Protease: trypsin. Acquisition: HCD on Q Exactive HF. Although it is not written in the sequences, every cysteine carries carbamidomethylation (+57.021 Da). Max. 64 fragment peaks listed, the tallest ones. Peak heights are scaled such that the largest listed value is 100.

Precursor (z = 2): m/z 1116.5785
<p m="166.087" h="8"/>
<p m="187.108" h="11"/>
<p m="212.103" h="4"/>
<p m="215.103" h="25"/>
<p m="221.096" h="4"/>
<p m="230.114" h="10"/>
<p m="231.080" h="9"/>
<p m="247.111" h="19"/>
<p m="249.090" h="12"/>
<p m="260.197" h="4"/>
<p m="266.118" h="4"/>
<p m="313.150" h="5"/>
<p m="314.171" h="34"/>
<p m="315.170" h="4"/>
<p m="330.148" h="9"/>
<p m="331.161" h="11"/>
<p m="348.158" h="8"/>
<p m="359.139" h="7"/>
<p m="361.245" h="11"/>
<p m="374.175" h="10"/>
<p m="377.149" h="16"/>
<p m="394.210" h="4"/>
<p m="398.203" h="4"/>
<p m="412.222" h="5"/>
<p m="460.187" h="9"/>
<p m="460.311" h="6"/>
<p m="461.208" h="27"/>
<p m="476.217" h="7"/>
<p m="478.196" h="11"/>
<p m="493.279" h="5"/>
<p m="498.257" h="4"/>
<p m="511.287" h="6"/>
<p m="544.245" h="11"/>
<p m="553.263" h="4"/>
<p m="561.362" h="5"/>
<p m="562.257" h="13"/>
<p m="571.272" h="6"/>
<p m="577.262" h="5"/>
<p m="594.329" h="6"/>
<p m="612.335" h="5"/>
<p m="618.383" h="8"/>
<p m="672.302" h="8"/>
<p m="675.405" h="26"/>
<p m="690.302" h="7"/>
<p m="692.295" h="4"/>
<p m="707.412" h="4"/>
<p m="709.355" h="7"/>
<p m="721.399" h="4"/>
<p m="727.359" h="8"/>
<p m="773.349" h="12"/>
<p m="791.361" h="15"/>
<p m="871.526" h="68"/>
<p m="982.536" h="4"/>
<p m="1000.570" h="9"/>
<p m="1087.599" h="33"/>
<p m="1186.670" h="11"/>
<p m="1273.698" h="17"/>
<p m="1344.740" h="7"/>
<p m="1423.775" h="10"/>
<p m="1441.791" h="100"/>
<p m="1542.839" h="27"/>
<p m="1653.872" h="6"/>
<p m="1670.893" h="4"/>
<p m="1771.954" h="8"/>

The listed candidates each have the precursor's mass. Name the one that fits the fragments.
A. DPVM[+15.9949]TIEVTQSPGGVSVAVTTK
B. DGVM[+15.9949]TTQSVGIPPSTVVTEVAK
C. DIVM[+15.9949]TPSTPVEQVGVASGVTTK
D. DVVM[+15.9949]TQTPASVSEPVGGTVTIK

Chosen: D (DVVM[+15.9949]TQTPASVSEPVGGTVTIK). Looking at matched b and y ions, we get 1 for A, 0 for B, 0 for C and 22 for D.

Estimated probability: 99%
Assignments: 260.20: y2; 361.25: y3; 460.31: y4; 561.36: y5; 618.38: y6; 675.41: y7; 871.53: y9; 1000.57: y10; 1087.60: y11; 1186.67: y12; 1273.70: y13; 1344.74: y14; 1441.79: y15; 721.40: y15^2+; 1542.84: y16; 1670.89: y17; 1771.95: y18; 215.10: b2; 314.17: b3; 461.21: b4; 562.26: b5; 791.36: b7; 1423.78: y15-H2O; 1653.87: y17-NH3; 498.26: b5-CH4SO; 544.25: b5-H2O; 672.30: b6-H2O; 727.36: b7-CH4SO; 773.35: b7-H2O; 187.11: a2; 212.10: internal-TQ-H2O; 221.10: internal-M[+15.9949]T-CO; 230.11: internal-TQ; 231.08: internal-M[+15.9949]T-H2O; 247.11: internal-VM[+15.9949]; 249.09: internal-M[+15.9949]T; 313.15: internal-TQT-H2O; 330.15: internal-VM[+15.9949]T-H2O; 331.16: internal-TQT; 348.16: internal-VM[+15.9949]T; 359.14: internal-M[+15.9949]TQ-H2O; 377.15: internal-M[+15.9949]TQ; 398.20: internal-QTPA; 412.22: internal-PVGGT; 476.22: internal-VM[+15.9949]TQ; 478.20: internal-M[+15.9949]TQT; 511.29: internal-PVGGTV; 571.27: internal-PASVSE